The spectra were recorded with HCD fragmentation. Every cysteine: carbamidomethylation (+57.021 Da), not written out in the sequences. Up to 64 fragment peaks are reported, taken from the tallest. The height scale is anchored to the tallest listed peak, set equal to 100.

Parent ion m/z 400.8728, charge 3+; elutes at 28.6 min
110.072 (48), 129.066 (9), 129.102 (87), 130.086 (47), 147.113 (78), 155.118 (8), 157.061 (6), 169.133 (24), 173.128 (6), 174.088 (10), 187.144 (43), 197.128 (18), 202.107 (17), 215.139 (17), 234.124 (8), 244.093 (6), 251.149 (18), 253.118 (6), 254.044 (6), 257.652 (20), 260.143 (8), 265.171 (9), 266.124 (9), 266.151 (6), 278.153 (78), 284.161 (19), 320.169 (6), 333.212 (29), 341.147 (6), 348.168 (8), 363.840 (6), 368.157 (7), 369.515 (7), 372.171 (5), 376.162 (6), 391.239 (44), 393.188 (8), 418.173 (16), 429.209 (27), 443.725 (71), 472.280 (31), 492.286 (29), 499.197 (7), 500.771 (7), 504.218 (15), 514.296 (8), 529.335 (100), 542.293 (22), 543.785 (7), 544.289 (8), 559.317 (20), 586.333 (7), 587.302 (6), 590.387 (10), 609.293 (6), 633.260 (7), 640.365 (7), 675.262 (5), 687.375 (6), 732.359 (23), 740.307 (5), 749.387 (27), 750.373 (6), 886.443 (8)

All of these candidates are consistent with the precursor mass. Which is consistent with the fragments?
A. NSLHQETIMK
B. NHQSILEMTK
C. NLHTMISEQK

NSLHQETIMK, listed as A.

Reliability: firm, 99%
Annotation: 147.113 -> y1 +K, 278.153 -> y2 +M, 391.239 -> y3 +I, 492.286 -> y4 +T, 749.387 -> y6 +QE, 886.443 -> y7 +H, 443.725 -> y7++, 543.785 -> y9++ +SL, 129.102 -> y1-H2O, 130.086 -> y1-NH3, 260.143 -> y2-H2O, 732.359 -> y6-NH3, 174.088 -> a2, 110.072 -> immonium H, 544.289 -> y9++ isotope